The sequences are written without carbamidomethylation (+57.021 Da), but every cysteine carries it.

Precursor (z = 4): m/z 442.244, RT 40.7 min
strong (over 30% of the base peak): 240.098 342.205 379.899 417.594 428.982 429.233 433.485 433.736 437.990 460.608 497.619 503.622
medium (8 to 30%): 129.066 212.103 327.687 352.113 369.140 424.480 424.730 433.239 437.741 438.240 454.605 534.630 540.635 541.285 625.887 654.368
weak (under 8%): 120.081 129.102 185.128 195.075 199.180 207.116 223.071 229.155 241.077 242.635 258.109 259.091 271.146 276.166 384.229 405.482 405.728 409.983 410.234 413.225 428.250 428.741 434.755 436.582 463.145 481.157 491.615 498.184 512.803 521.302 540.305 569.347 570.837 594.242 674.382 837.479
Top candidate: EQEELIRTLLGAHTR - 0.99
Molecular formula: C75H128N24O25
Calculated mass: 1764.9482 Da
Cleavages seen: 13 of 14
Identified fragments: 129.07 is int. GA | 207.12 is y3^2 | 240.10 is b2-H2O | 242.64 is y4^2 | 258.11 is b2 | 259.09 is int. EE | 271.15 is y5^2 | 276.17 is y2 | 327.69 is y6^2 | 342.21 is y9^3 | 369.14 is b3-H2O | 379.90 is y10^3 | 384.23 is y7^2 | 409.98 is y14^4 | 410.23 is y14^4 13C | 413.23 is y3 | 417.59 is y11^3 | 434.76 is y8^2 | 437.74 is prec-H2O^4 | 437.99 is prec-NH3^4 | 438.24 is prec-NH3^4 13C | 460.61 is y12^3 | 498.18 is b4-H2O | 503.62 is y13^3 | 512.80 is y9^2 | 541.29 is y5 | 569.35 is y10^2 | 625.89 is y11^2 | 654.37 is y6

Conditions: The sample: run type: standard. Fragment ions were generated by HCD. The peptides are synthetic standards.